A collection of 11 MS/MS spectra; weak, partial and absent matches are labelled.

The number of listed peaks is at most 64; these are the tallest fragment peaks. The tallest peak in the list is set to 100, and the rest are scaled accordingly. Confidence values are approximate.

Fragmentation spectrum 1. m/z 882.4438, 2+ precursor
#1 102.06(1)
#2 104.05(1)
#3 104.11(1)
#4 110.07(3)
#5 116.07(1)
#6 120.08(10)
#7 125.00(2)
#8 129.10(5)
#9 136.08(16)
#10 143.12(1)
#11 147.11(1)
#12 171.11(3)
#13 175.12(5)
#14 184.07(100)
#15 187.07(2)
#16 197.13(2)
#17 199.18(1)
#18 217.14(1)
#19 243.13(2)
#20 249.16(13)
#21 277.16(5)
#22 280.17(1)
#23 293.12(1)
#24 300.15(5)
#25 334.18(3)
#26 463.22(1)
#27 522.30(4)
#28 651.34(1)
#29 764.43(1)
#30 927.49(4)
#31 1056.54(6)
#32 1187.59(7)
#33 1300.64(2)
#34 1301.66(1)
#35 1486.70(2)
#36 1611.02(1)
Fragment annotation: [(175.12, "y1"), (522.30, "y4"), (651.34, "y5"), (764.43, "y6"), (927.49, "y7"), (1056.54, "y8"), (1187.59, "y9"), (1300.64, "y10"), (1486.70, "y12"), (277.16, "b2"), (334.18, "b3"), (463.22, "b4"), (249.16, "a2"), (300.15, "LGE internal"), (102.06, "imm(E)"), (104.05, "imm(M)"), (120.08, "imm(F)"), (136.08, "imm(Y)")]
Best candidate: YLGELMEYLESFIR at M+1
Conf.: confident, 99%
Cleavages seen: 10 of 13
Protein match: Splicing factor 3a subunit 3 (NCU01235, Q1K820)
Protein's organism: Neurospora crassa

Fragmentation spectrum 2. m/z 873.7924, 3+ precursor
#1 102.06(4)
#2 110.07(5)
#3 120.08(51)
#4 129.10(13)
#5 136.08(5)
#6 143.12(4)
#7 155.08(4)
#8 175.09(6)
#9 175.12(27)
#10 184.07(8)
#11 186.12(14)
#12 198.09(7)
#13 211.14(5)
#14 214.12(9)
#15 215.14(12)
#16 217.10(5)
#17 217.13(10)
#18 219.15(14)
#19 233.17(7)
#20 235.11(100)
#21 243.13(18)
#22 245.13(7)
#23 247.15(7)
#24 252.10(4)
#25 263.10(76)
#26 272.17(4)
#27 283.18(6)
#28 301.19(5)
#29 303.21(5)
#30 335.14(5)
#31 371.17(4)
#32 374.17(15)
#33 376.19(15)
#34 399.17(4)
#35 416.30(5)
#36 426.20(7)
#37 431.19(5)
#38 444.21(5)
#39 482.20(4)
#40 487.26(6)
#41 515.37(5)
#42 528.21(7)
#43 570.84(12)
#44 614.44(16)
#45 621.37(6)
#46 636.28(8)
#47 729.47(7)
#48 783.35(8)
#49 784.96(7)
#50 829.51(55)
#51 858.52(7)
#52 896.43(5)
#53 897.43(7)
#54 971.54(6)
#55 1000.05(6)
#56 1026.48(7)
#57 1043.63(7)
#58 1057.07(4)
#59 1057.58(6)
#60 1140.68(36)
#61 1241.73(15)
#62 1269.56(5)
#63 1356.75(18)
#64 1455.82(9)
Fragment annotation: [(175.12, "y1"), (303.21, "y2"), (416.30, "y3"), (515.37, "y4"), (614.44, "y5"), (729.47, "y6"), (858.52, "y7"), (1043.63, "y9"), (1140.68, "y10"), (570.84, "y10²⁺"), (1241.73, "y11"), (621.37, "y11²⁺"), (1356.75, "y12"), (1455.82, "y13"), (784.96, "y14²⁺"), (971.54, "y17²⁺"), (1000.05, "y18²⁺"), (1057.07, "y19²⁺"), (263.10, "b2"), (376.19, "b3"), (235.11, "a2"), (155.08, "GP internal"), (186.12, "GK internal"), (215.14, "LE-CO internal"), (217.13, "PF-CO internal"), (243.13, "LE internal"), (245.13, "PF internal"), (283.18, "PGK internal"), (374.17, "PFE internal"), (431.19, "GPFE internal"), (487.26, "PFEL internal"), (102.06, "imm(E)"), (120.08, "imm(F)"), (1057.58, "y19²⁺ 13C")]
Best candidate: DFLENGPFELVDTPGKEDVVLKR at M+2
Conf.: probable, 95%
Cleavages seen: 18 of 22
Protein match: Regulatory protein suaprga1 (NCU06086, Q7S486)
Protein's organism: Neurospora crassa

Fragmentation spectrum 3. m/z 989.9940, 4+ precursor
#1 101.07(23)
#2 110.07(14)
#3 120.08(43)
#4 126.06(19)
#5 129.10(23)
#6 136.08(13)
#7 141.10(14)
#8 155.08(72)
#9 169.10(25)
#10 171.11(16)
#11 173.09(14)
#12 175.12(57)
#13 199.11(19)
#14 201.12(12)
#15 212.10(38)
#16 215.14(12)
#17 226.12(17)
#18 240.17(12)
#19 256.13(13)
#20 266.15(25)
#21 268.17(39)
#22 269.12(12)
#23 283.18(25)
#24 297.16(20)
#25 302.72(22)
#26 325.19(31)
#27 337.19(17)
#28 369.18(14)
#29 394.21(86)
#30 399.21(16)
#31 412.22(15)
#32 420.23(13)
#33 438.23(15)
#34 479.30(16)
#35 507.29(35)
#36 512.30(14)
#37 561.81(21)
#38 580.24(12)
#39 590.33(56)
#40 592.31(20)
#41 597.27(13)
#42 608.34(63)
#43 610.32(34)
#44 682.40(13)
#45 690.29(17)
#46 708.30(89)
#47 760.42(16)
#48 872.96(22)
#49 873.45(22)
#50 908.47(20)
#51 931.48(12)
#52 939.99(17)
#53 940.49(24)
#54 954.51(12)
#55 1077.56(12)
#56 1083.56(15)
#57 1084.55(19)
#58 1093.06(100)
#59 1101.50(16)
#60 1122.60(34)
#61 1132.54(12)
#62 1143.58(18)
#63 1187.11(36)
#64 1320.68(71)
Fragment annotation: [(175.12, "y1"), (369.18, "y6²⁺"), (1077.56, "y10"), (872.96, "y16²⁺"), (908.47, "y17²⁺"), (1093.06, "y21²⁺"), (1143.58, "y22²⁺"), (1187.11, "y23²⁺"), (1320.68, "y26²⁺"), (199.11, "b2"), (580.24, "b5"), (708.30, "b6"), (1101.50, "b10"), (1084.55, "y21-NH3²⁺"), (610.32, "b6-H3PO4"), (690.29, "b6-H2O"), (171.11, "a2"), (256.13, "TPG internal"), (266.15, "PPA internal"), (268.17, "PGL internal"), (269.12, "PGN internal"), (297.16, "PAQ internal"), (394.21, "QPPA internal"), (507.29, "PPAQL internal"), (101.07, "imm(Q)"), (120.08, "imm(F)")]
Best candidate: TPS(ph)TLQPPAQLTPGLSTPGNTAPERPTSGLGLESFAQR at M+2
Conf.: possible, 50%
Could also be: TPST(ph)LQPPAQLTPGLSTPGNTAPERPTSGLGLESFAQR at M+2 (unlikely, 25%); T(ph)PSTLQPPAQLTPGLSTPGNTAPERPTSGLGLESFAQR at M+2 (unlikely, 10%)
Too few site-determining ions to place the modification firmly.
Protein match: FHF complex subunit HOOK-interacting protein C-terminal domain-containing protein (NCU08869, Q7S795)
Protein's organism: Neurospora crassa

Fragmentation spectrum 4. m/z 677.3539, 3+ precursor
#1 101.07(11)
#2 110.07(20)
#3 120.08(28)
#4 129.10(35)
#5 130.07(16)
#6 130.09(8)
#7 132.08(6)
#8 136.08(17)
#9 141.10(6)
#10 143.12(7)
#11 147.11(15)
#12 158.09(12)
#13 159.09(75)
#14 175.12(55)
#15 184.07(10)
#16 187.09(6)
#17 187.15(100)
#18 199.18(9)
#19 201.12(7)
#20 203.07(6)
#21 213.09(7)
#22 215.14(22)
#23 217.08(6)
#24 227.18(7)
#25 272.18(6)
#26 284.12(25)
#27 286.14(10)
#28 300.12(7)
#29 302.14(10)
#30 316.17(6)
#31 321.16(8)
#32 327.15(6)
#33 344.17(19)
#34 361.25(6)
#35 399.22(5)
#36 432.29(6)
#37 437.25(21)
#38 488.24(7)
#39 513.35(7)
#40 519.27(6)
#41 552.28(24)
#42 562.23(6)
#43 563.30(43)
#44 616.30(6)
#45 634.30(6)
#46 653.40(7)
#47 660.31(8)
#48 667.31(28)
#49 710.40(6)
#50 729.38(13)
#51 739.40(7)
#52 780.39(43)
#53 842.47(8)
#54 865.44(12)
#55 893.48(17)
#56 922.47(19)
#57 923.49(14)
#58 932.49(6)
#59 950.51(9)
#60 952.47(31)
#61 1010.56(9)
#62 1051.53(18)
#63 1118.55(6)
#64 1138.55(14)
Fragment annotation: [(175.12, "y1"), (437.25, "y3"), (552.28, "y4"), (667.31, "y5"), (780.39, "y6"), (893.48, "y7"), (950.51, "b9"), (739.40, "b13²⁺"), (158.09, "y1-NH3"), (321.16, "y2-NH3"), (110.07, "imm(H)"), (136.08, "imm(Y)"), (159.09, "imm(W)")]
Best candidate: KLINHAEGSWILDDVYR at M+1
Conf.: probable, 90%
Cleavages seen: 7 of 16
Protein match: Pumilio domain-containing protein (NCU09380, Q7SCW4)
Protein's organism: Neurospora crassa

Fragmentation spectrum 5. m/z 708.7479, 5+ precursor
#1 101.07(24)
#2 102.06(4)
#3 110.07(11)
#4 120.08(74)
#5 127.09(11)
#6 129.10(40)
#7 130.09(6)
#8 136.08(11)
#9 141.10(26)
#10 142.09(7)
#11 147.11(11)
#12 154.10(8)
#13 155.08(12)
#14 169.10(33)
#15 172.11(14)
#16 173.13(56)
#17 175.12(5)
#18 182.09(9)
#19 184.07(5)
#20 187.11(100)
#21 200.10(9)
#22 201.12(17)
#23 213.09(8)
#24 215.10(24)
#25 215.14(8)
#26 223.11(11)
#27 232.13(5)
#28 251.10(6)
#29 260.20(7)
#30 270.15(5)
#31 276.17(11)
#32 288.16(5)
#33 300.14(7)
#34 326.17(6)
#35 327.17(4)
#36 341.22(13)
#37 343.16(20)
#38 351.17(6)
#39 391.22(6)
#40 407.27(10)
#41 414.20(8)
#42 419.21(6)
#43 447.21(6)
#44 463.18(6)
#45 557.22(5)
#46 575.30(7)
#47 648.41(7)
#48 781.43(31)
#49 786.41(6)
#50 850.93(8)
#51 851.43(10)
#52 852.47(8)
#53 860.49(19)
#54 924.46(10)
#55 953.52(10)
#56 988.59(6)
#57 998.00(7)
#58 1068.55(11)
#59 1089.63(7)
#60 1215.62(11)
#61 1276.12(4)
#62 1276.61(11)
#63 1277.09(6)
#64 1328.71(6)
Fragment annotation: [(147.11, "y1"), (260.20, "y2"), (407.27, "y3"), (648.41, "y5"), (860.49, "y7"), (988.59, "y8"), (1089.63, "y9"), (786.41, "y13²⁺"), (850.93, "y14²⁺"), (924.46, "y15²⁺"), (998.00, "y16²⁺"), (1276.12, "y21²⁺"), (215.10, "b2"), (343.16, "b3"), (414.20, "b4"), (129.10, "y1-H2O"), (130.09, "y1-NH3"), (187.11, "a2"), (326.17, "PDI internal"), (447.21, "PAMF internal"), (575.30, "PAMFK internal"), (101.07, "imm(Q)"), (102.06, "imm(E)"), (110.07, "imm(H)"), (120.08, "imm(F)"), (851.43, "y14²⁺ 13C"), (1276.61, "y21²⁺ 13C")]
Best candidate: DVQAPAMFKPSDEQFFEDETHTKPDIQFLK at M+1
Conf.: probable, 95%
Cleavages seen: 15 of 29

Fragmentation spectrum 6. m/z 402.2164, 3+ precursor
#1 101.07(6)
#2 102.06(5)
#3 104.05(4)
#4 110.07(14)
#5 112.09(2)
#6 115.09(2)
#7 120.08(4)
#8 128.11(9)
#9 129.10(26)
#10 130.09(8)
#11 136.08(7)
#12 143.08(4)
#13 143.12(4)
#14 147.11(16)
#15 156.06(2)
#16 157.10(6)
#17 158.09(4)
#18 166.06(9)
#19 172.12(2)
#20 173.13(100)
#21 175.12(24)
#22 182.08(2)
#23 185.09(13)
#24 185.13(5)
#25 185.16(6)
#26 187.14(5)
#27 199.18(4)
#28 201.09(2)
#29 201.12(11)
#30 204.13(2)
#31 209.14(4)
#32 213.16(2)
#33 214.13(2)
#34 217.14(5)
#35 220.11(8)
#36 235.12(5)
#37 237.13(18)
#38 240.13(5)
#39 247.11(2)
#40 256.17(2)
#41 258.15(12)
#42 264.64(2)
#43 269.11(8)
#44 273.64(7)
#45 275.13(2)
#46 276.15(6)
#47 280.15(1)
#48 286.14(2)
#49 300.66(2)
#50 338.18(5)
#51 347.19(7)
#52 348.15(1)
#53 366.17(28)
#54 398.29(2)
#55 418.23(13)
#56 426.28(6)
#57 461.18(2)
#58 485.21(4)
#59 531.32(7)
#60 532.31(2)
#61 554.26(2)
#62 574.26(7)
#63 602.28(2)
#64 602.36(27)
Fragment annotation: [(147.11, "y1"), (276.15, "y2"), (347.19, "y3"), (418.23, "y4"), (531.32, "y5"), (461.18, "b4"), (574.26, "b5"), (129.10, "y1-H2O"), (130.09, "y1-NH3"), (258.15, "y2-H2O"), (102.06, "imm(E)")]
Best candidate: C(cam)KDGIVLAAEK at M+1
Conf.: confident, 99%
Cleavages seen: 7 of 10
Protein match: Proteasome subunit alpha type (NCU02493, Q7SG71)
Protein's organism: Neurospora crassa

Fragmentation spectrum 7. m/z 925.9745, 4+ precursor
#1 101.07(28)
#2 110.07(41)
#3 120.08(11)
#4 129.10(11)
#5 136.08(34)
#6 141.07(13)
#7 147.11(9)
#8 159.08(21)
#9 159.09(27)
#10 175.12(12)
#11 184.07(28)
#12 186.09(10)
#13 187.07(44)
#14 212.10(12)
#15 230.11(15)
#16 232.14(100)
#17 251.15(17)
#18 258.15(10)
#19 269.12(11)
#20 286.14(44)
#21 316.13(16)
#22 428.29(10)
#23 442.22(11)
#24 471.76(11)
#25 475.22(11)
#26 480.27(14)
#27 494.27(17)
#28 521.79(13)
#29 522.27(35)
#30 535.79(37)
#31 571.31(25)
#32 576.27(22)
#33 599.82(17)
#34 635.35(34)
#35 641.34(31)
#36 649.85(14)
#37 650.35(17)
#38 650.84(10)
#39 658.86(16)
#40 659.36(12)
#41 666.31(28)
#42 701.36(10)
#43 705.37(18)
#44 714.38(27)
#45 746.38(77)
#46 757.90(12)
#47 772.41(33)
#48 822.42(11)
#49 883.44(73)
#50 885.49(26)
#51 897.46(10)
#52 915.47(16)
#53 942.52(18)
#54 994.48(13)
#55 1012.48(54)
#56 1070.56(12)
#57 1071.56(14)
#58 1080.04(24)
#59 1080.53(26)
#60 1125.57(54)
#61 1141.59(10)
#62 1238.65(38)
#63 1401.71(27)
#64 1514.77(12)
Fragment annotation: [(175.12, "y1"), (232.14, "y2"), (475.22, "y4"), (576.27, "y5"), (746.38, "y7"), (883.44, "y8"), (442.22, "y8²⁺"), (1012.48, "y9"), (1125.57, "y10"), (1238.65, "y11"), (1401.71, "y12"), (701.36, "y12²⁺"), (757.90, "y13²⁺"), (822.42, "y14²⁺"), (915.47, "y15²⁺"), (1080.04, "y19²⁺"), (187.07, "b2"), (286.14, "b3"), (522.27, "b5"), (635.35, "b6"), (772.41, "b7"), (258.15, "b7³⁺"), (885.49, "b8"), (942.52, "b9"), (471.76, "b9²⁺"), (1070.56, "b10"), (535.79, "b10²⁺"), (1141.59, "b11"), (571.31, "b11²⁺"), (599.82, "b12²⁺"), (650.35, "b13²⁺"), (714.38, "b14²⁺"), (641.34, "b13-H2O²⁺"), (705.37, "b14-H2O²⁺"), (159.08, "a2"), (494.27, "a5"), (186.09, "GQ internal"), (212.10, "TQ-H2O internal"), (230.11, "TQ internal"), (251.15, "HI internal"), (316.13, "WE internal"), (101.07, "imm(Q)"), (110.07, "imm(H)"), (136.08, "imm(Y)"), (159.09, "imm(W)")]
Best candidate: GEVVHIHLGQAGTQLGNSAWELYLLEHGLTQDGR at M+2
Conf.: probable, 85%
Could also be: GEVVHIHLGQAGTQLGN(deam)SAWELYLLEHGLTQDGR at M+1 (unlikely, 10%)
Either deamidation, or the instrument picked a heavier isotope.
Cleavages seen: 26 of 33
Protein match: Tubulin alpha-A chain (tba-1, P38668)
Protein's organism: Neurospora crassa

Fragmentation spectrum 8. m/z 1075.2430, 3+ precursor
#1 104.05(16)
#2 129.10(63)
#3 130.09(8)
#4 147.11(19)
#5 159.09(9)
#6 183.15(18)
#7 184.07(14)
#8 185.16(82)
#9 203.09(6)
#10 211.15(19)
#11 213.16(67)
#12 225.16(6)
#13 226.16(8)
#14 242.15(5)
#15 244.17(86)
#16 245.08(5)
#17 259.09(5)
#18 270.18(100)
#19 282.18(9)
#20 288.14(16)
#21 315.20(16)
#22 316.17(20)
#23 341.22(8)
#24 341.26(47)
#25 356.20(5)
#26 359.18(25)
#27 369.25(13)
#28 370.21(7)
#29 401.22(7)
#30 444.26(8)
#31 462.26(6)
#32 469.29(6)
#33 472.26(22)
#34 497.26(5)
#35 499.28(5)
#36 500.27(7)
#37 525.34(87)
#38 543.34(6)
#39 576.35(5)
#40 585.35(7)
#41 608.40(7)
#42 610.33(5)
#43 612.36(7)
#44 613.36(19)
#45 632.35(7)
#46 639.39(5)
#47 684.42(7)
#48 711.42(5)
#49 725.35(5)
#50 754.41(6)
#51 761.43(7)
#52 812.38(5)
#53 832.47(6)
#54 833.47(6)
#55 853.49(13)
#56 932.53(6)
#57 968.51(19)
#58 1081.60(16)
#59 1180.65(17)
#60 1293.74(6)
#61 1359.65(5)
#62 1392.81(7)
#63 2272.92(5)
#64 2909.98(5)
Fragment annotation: [(147.11, "y1"), (244.17, "y2"), (315.20, "y3"), (525.34, "y5"), (754.41, "y7"), (853.49, "y8"), (968.51, "y9"), (1081.60, "y10"), (1180.65, "y11"), (1293.74, "y12"), (1392.81, "y13"), (213.16, "b2"), (270.18, "b3"), (369.25, "b4"), (684.42, "b7"), (129.10, "y1-H2O"), (130.09, "y1-NH3"), (226.16, "y2-H2O"), (185.16, "a2"), (341.26, "a4"), (183.15, "PL-CO internal"), (203.09, "MA internal"), (211.15, "PL internal"), (245.08, "DE internal"), (259.09, "EE internal"), (282.18, "PLA internal"), (288.14, "GVM internal"), (316.17, "MAL internal"), (359.18, "GVMA internal"), (401.22, "LGVM internal"), (104.05, "imm(M)"), (159.09, "imm(W)")]
Best candidate: VLGVMALLDEEETDWKVIVIDVNDPLAPK at M+2
Conf.: confident, 99%
Cleavages seen: 15 of 28
Protein match: Inorganic pyrophosphatase (ipp-1, Q6MVH7)
Protein's organism: Neurospora crassa

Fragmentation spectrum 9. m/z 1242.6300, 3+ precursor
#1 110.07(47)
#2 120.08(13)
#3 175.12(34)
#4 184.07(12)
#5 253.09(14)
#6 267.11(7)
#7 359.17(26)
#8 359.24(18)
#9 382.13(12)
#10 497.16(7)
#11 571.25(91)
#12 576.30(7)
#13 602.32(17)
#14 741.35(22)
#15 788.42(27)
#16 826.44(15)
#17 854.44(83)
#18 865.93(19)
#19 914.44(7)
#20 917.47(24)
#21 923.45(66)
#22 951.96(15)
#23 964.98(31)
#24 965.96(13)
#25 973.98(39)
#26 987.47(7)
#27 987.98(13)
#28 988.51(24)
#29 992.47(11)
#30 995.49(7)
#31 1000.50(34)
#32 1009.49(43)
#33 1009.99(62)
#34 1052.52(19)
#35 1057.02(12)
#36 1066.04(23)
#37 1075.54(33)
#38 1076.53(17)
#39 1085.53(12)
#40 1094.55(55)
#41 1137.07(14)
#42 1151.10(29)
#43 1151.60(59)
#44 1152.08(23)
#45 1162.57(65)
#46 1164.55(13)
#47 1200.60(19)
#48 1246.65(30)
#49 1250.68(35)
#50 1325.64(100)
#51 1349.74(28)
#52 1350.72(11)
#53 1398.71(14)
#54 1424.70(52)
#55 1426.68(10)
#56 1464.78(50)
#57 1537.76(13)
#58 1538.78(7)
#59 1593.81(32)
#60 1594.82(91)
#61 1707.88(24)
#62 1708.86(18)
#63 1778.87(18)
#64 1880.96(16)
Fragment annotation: [(175.12, "y1"), (359.24, "y3"), (602.32, "y5"), (788.42, "y7"), (917.47, "y8"), (988.51, "y9"), (1075.54, "y10"), (1162.57, "y11"), (1325.64, "y12"), (1424.70, "y13"), (1537.76, "y14"), (1594.82, "y15"), (1707.88, "y16"), (359.17, "b3"), (571.25, "b5"), (741.35, "b7"), (854.44, "b8"), (1052.52, "b10"), (1151.60, "b11"), (576.30, "b11²⁺"), (1250.68, "b12"), (1349.74, "b13"), (1464.78, "b14"), (1593.81, "b15"), (865.93, "b16²⁺"), (923.45, "b17²⁺"), (973.98, "b18²⁺"), (1009.49, "b19²⁺"), (1066.04, "b20²⁺"), (1094.55, "b21²⁺"), (1151.10, "b22²⁺"), (1200.60, "b23²⁺"), (914.44, "b17-H2O²⁺"), (964.98, "b18-H2O²⁺"), (1000.50, "b19-H2O²⁺"), (1057.02, "b20-H2O²⁺"), (1085.53, "b21-H2O²⁺"), (826.44, "a8"), (253.09, "HD internal"), (267.11, "EH internal"), (382.13, "DEH internal"), (497.16, "DEHD internal"), (110.07, "imm(H)"), (1009.99, "b19²⁺ 13C")]
Best candidate: SDRPDGLLPTVVVDEHDTALGLVYSSAESVNEALR at M+1
Conf.: confident, 99%
Cleavages seen: 26 of 34
Protein match: Histidine biosynthesis trifunctional protein (his-3, P07685)
Protein's organism: Neurospora crassa

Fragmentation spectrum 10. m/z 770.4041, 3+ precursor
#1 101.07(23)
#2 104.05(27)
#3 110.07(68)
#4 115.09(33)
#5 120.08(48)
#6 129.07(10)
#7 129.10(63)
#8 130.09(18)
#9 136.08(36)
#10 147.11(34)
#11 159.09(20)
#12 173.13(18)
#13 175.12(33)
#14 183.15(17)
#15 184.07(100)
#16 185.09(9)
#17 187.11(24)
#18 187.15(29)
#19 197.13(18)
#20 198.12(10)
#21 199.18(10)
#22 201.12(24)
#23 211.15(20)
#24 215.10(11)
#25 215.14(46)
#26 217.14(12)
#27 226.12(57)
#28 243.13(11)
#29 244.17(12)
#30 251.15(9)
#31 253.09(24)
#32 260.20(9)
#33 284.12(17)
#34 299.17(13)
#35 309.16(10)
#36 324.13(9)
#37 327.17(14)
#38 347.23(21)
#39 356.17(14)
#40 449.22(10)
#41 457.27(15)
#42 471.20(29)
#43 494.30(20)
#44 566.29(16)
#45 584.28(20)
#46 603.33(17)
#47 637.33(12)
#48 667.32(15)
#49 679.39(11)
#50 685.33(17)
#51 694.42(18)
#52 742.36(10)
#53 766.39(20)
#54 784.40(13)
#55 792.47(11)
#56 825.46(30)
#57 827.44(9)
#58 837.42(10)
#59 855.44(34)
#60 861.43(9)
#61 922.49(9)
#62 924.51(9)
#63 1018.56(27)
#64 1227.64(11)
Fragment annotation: [(147.11, "y1"), (260.20, "y2"), (347.23, "y3"), (494.30, "y4"), (694.42, "y6"), (825.46, "y7"), (356.17, "b3"), (471.20, "b4"), (584.28, "b5"), (685.33, "b6"), (784.40, "b7"), (855.44, "b8"), (129.10, "y1-H2O"), (130.09, "y1-NH3"), (667.32, "b6-H2O"), (766.39, "b7-H2O"), (837.42, "b8-H2O"), (827.44, "a8"), (309.16, "PQT-H2O internal"), (324.13, "AHD internal"), (327.17, "PQT internal"), (101.07, "imm(Q)"), (104.05, "imm(M)"), (110.07, "imm(H)"), (120.08, "imm(F)")]
Best candidate: FAHDITVAPQTNSVMSLFSLK at M+3
Conf.: likely, 80%
Could also be: FAHDITVAPQTN(deam)SVMSLFSLK at M+2 (unlikely, 15%)
Either deamidation, or the instrument picked a heavier isotope.
Protein match: Sorbitol utilization protein SOU2 (NCU03803, Q1K7G8)
Protein's organism: Neurospora crassa

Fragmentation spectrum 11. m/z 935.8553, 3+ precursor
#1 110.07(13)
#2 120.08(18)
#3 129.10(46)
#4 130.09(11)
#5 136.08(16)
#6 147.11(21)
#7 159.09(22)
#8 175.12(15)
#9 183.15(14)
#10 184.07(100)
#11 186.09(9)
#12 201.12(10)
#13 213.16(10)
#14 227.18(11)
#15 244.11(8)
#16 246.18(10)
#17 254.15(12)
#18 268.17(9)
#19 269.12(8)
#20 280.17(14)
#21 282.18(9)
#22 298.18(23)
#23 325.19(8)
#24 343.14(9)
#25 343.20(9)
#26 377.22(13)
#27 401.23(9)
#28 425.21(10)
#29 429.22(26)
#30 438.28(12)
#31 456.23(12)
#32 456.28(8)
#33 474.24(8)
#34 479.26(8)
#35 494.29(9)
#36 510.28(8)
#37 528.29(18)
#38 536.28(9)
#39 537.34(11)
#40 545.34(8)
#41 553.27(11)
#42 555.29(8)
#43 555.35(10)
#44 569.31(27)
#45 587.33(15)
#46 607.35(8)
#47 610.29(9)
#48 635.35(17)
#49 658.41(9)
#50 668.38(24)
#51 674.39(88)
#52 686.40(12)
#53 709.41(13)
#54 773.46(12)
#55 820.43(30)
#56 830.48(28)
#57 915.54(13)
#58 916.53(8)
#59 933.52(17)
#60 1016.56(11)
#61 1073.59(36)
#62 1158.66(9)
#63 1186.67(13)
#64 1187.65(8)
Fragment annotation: [(147.11, "y1"), (246.18, "y2"), (377.22, "y3"), (674.39, "y6"), (773.46, "y7"), (830.48, "y8"), (1016.56, "y9"), (1073.59, "y10"), (1186.67, "y11"), (474.24, "b5"), (587.33, "b6"), (686.40, "b7"), (129.10, "y1-H2O"), (130.09, "y1-NH3"), (280.17, "y5-H2O²⁺"), (528.29, "y10-H2O²⁺"), (343.14, "b4-H2O"), (456.23, "b5-H2O"), (569.31, "b6-H2O"), (668.38, "b7-H2O"), (254.15, "GVP internal"), (268.17, "PIG internal"), (269.12, "GPGG internal"), (298.18, "PSL internal"), (325.19, "IGPG internal"), (343.20, "AGTL internal"), (425.21, "PGGGVG internal"), (429.22, "PSLM internal"), (479.26, "PIGPGG internal"), (159.09, "imm(W)")]
Best candidate: MAGTLLVPIGPGGGVGQILGWGVPSLMVK at M+1
Conf.: probable, 85%
Could also be: MAGTLLVPIGPGGGVGQ(deam)ILGWGVPSLMVK (unlikely, 5%)
Either deamidation, or the instrument picked a heavier isotope.
Cleavages seen: 12 of 28
Protein match: NAD(P)H dehydrogenase 3 (nde-3, Q7S1W8)
Protein's organism: Neurospora crassa

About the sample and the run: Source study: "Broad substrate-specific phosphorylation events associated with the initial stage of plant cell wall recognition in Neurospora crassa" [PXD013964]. Sample species: Neurospora crassa. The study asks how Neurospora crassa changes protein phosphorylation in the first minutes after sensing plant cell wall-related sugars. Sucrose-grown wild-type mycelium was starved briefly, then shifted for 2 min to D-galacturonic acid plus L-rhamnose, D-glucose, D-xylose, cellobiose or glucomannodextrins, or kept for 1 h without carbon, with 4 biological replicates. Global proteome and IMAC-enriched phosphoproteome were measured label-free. enzyme=trypsin. Spectrometer: Q Exactive.